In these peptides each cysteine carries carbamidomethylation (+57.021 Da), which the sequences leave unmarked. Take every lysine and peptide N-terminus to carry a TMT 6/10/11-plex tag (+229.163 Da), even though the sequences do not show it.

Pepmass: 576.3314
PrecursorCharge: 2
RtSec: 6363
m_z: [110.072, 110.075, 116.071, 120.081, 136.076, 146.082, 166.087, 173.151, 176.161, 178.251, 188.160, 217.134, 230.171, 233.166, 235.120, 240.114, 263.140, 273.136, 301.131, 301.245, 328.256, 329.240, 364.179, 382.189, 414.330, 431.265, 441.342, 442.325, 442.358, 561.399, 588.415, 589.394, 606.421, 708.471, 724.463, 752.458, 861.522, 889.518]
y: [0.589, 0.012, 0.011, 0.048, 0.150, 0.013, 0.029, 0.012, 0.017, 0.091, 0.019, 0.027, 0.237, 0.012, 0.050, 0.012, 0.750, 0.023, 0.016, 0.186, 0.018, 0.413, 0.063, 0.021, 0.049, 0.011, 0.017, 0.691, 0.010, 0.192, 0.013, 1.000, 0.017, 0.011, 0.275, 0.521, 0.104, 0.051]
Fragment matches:
  110.072 immonium H
  120.081 immonium F
  136.076 immonium Y
  166.087 y1
  230.171 intact tag
  235.120 HP internal
  263.140 y2
  273.136 YH-CO internal
  301.131 YH internal
  301.245 a1
  329.240 b1
  382.189 y3-H2O
  414.330 a2
  442.325 b2
  561.399 a3
  589.394 b3
  724.463 a4
  752.458 b4
  861.522 a5
  889.518 b5
Potential peptides:
1) VLFYHPF	firm
PTMs: only the fixed ones | Calculated monoisotopic mass: 1150.6378 Da | Mass error: +9.1 ppm | Explained intensity: 93% | Backbone bonds with an ion: 6 of 6 | From protein: isochorismate synthase (Dhaf_0469, B8FTY7) | Residues: 26-32 | Protein's organism: Desulfitobacterium hafniense | Specificity: one end was not made by the enzyme | Stretches of unproven order: none

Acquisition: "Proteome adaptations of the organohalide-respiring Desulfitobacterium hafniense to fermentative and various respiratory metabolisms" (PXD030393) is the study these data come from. Material from Desulfitobacterium hafniense DCB-2 was analysed. Conditions of this sample: strain: DCB-2; material: cells; extract: OFF-Gel peptide fraction; fraction: 09. Digestion enzyme: trypsin. Measured on Orbitrap Fusion Lumos (HCD).